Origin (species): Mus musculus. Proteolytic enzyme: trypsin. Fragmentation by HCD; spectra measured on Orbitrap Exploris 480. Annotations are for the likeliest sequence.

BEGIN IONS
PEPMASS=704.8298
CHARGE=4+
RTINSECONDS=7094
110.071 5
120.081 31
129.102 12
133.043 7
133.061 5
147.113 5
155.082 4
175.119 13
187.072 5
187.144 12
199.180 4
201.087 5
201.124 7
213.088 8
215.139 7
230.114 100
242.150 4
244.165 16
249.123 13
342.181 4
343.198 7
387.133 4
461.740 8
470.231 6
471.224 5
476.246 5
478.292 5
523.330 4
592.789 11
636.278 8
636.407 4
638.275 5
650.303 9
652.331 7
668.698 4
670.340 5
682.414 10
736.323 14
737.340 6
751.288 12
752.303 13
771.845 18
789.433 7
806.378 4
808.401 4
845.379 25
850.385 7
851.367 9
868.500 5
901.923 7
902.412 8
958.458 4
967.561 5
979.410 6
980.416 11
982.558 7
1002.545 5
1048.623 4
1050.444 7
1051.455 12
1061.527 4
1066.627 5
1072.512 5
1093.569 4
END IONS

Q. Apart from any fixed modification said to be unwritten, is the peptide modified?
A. Modified: yes (carbamidomethylation on C1).

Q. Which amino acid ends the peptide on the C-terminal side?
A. It is arginine (R).

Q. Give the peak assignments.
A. 175.119 [y1 +R] | 478.292 [y3 +FR] | 461.740 [y7 2+] | 592.789 [y9 2+ +FD] | 650.303 [y10 2+ +D] | 736.323 [y12 2+ +GD] | 771.845 [y13 2+ +A] | 845.379 [y14 2+ +F] | 901.923 [y15 2+ +I] | 958.458 [y16 2+ +L] | 1072.512 [y18 2+ +PM] | 387.133 [b3 +C[+57.0215]PE] | 806.378 [y6-NH3] | 133.043 [a1] | 120.081 [immonium F]

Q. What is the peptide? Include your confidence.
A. C[+57.0215]PEGTKPMLIFAGDDFDVTEDFRR (prob. 99%)

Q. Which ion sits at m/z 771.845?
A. The peak at m/z 771.845 is y13 2+: the last 13 residues (AGDDFDVTEDFRR), charge 2+.

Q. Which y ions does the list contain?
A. y1, y3, y7, y9, y10, y12, y13, y14, y15, y16 and y18.